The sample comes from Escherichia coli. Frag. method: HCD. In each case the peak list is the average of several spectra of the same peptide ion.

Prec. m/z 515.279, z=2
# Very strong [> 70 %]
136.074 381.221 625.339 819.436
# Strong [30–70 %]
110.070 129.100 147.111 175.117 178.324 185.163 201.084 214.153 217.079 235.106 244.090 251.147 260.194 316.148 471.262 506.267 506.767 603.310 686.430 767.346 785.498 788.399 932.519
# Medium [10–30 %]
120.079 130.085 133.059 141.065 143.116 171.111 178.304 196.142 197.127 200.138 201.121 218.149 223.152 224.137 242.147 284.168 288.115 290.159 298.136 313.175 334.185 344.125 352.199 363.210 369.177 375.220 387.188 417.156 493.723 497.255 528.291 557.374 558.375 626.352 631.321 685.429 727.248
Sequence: QLYPFPHK [almost certain, 99%]
Mods: none
Molecular formula: C51H72N12O11
Calculated mass: 1028.5444 Da
Explained intensity: 36%
Cleavages seen: 6 of 7
Residues whose order the peaks leave open: Q1-L2
Fragment ions:
- y3+, 381.221
- immonium Y, 136.074
- y5+, 625.339
- a2+, 214.153
- y1+, 147.111
- y6+, 788.399
- y1-H2O+, 129.100
- immonium H, 110.070
- precursor-H2O++ isotope, 506.767
- precursor-H2O++, 506.267
- y5++, 313.175
- y1-NH3+, 130.085
- immonium F, 120.079
- b2-H2O+, 224.137
- b2+, 242.147
- y4+, 528.291
- y5+ isotope, 626.352
- y2+, 284.168
- b5-H2O+, 631.321
- y3-H2O+, 363.210